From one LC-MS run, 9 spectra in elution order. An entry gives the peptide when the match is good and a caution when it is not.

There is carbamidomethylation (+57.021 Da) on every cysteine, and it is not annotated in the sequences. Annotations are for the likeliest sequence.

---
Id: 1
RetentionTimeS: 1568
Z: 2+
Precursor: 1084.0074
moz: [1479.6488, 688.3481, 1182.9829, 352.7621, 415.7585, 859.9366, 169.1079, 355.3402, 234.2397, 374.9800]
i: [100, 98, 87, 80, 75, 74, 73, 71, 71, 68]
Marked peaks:
1479.6488 y11
Possible peptides:
  LTEVMGGGWQQEQFEHYK - 25%

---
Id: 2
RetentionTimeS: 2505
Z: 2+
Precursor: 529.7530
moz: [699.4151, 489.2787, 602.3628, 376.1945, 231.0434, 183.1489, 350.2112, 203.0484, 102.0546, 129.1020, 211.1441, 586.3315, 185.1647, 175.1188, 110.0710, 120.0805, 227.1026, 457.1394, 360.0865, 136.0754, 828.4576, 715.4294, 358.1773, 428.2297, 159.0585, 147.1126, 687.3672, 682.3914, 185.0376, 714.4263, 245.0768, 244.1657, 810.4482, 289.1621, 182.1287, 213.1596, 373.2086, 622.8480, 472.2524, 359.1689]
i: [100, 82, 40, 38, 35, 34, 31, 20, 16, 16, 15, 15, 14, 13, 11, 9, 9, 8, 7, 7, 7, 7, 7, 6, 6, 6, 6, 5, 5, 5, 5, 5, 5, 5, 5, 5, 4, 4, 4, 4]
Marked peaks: none made
Possible peptides: unidentified

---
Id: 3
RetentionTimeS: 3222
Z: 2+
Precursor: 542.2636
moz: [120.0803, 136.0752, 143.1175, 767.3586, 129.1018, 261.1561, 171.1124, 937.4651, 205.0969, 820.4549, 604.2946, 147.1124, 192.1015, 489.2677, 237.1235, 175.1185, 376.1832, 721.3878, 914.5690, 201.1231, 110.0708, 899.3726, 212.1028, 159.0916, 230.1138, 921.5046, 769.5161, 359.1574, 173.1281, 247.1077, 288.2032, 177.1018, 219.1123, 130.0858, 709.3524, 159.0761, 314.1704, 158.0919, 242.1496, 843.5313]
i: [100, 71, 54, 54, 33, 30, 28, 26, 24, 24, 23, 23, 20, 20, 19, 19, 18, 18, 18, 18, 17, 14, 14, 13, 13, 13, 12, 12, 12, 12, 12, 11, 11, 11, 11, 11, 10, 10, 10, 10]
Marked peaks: none made
Possible peptides: not identified
Part of the spectrum fits: FGIYDIDNK, charge 2, m/z 542.77; its peaks: y1 147.1124, b2 205.0969, y2 261.1561, y3 376.1832, y4 489.2677, y5 604.2946, b6 709.3524, y6 767.3586, y8 937.4651

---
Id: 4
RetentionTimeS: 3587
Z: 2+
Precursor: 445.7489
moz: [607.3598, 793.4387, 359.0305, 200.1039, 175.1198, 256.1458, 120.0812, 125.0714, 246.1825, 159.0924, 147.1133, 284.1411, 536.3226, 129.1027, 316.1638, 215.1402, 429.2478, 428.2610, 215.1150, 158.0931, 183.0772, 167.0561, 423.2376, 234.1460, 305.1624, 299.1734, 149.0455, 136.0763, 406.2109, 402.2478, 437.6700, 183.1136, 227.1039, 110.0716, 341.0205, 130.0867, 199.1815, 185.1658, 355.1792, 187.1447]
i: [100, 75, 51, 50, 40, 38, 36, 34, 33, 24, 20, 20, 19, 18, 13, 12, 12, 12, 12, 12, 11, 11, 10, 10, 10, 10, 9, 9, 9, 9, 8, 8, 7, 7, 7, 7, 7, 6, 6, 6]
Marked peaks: none made
Possible peptides: not identified

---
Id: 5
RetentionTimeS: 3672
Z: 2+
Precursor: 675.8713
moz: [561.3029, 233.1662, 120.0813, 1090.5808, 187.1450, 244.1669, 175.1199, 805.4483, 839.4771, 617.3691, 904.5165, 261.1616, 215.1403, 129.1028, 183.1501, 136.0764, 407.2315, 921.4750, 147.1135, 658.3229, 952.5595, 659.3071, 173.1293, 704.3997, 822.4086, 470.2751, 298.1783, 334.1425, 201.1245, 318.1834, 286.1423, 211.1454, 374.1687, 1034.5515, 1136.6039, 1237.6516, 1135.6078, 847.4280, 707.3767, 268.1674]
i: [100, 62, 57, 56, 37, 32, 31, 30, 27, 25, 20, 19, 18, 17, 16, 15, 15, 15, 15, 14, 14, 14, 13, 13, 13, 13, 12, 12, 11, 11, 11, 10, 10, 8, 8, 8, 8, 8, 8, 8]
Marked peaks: none made
Possible peptides: unknown

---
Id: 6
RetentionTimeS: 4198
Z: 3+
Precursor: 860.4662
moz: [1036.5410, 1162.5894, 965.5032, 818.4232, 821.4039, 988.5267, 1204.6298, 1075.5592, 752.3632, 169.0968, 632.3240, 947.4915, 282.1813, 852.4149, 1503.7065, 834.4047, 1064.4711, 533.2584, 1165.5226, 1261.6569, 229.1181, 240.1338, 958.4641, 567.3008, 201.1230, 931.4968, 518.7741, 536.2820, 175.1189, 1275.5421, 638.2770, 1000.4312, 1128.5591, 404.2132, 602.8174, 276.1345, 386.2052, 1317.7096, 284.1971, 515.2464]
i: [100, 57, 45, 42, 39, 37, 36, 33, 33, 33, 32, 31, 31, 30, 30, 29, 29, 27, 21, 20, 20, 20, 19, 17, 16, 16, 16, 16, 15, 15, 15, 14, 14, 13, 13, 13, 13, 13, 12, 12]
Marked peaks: none made
Possible peptides: unassigned
Part of the spectrum fits: AVDHINTTIAPALVSSGLSVVEQEK, charge 3, m/z 860.13; its peaks: y3 404.2132, y4 533.2584, b5 536.2820, y5 632.3240, y7 818.4232, b9 965.5032, y9 988.5267, b10 1036.5410, y10 1075.5592, y11 1162.5894, b12 1204.6298, y12 1261.6569, b13 1317.7096

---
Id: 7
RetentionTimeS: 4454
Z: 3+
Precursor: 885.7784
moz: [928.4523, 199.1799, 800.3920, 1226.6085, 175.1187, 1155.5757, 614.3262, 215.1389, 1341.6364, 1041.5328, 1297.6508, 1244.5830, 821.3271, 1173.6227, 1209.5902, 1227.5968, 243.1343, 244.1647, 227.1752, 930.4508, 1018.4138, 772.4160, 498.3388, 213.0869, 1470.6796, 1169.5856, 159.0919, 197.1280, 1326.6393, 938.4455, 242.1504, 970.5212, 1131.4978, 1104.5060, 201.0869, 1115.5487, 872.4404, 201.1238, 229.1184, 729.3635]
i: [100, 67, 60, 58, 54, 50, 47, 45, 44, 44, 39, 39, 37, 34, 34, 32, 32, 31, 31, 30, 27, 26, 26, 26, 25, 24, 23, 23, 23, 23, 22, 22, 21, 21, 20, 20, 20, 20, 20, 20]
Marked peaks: none made
Possible peptides: unidentified

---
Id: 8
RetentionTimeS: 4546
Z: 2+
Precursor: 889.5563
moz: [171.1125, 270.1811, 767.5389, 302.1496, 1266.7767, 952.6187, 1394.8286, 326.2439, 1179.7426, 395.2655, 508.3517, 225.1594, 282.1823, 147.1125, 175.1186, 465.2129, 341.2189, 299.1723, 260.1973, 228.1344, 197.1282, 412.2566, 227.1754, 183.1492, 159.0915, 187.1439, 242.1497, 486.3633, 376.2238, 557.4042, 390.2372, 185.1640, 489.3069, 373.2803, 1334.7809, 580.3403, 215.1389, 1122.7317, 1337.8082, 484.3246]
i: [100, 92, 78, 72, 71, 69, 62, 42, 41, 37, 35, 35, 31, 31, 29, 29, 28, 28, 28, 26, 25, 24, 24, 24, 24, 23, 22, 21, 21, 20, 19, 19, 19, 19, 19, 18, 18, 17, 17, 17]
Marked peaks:
171.1125 b2
270.1811 b3
767.5389 y7
1266.7767 y13
952.6187 y9
1394.8286 y15
1179.7426 y12
395.2655 int PLAL
508.3517 int PLALL
282.1823 int PLA
147.1125 y1
341.2189 int AVLG
299.1723 int IGQ
260.1973 y2
228.1344 int GGI
227.1754 int LL
242.1497 int LGA
486.3633 y4
557.4042 y5
373.2803 y3
580.3403 b7-H2O
1122.7317 y11
1337.8082 y14
Possible peptides:
  VAVLGASGGIGQPLALLLK via the M+1 peak - 90%
Elemental formula: C82H145N21O22
Bond coverage: 14 of 18

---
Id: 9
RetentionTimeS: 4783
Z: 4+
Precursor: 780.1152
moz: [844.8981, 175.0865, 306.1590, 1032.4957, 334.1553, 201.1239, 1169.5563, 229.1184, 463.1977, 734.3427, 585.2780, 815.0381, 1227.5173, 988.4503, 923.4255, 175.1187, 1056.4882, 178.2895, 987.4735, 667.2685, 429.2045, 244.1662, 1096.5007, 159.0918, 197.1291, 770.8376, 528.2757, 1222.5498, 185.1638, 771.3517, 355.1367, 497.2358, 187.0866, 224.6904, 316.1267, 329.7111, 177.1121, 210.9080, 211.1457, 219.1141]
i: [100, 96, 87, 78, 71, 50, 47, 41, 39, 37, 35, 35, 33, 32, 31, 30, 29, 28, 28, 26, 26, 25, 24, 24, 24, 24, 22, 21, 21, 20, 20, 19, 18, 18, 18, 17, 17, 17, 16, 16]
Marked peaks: none made
Possible peptides: none found

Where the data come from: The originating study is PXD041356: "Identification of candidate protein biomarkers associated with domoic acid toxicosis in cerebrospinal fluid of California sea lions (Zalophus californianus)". Sampled organism(s): Zalophus californianus. Proteomics of cerebrospinal fluid from stranded California sea lions to find candidate biomarkers of domoic acid toxicosis. Animals were grouped as acute toxicosis (n=8), chronic toxicosis (n=19) or no toxicosis (n=13), with 40 post-mortem CSF samples analysed label-free. Post-mortem CSF (100 µg protein) lysed in SDS/TEAB, reduced with DTT, alkylated with chloroacetamide, S-Trap trypsin digestion, C18 cleanup; nano-LC C18 65 min gradient on Orbitrap Fusion Lumos, positive mode, DDA with HCD. Proteolysis was carried out with trypsin. The mass spectrometer used for acquisition was Orbitrap Fusion Lumos.